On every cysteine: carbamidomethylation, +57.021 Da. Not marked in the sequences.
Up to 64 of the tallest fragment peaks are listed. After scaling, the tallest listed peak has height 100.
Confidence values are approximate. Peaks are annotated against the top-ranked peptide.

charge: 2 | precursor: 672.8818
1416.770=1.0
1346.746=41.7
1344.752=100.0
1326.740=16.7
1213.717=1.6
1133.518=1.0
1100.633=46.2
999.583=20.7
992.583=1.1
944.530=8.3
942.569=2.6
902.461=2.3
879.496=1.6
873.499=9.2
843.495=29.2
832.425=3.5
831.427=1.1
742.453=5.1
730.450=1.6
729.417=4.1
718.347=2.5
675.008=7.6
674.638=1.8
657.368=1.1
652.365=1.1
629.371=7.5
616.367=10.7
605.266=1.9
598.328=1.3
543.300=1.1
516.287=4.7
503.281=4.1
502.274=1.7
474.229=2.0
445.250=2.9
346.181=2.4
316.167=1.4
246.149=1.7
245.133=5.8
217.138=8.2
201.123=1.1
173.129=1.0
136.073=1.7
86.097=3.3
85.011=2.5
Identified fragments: 86.10 imm(L/I), 217.14 a_2, 245.13 b_2, 346.18 b_3, 502.27 b_5, 503.28 y_5, 616.37 y_6, 843.50 y_8, 942.57 y_9, 999.58 y_10, 1100.63 y_11, 1213.72 y_12, 1344.75 precursor
Putative IDs:
* MLTGVNILADAVK | 0.99
Modifications: none; Molecular formula: C59H105N15O18S; Intensity explained: 62%; Bonds covered: 7 of 12; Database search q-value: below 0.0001; Measured neutral mass: 1343.749 Da; Residues the ladder does not order: N6-I7, A9-K13

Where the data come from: Origin (species): Pseudomonas fluorescens. Recorded for this sample: material: cells; medium: BHI broth; time: 24 h growth; extract: whole-cell lysate, tryptic digest. Peptides were generated by digestion with trypsin. The measurements were made on TripleTOF 6600.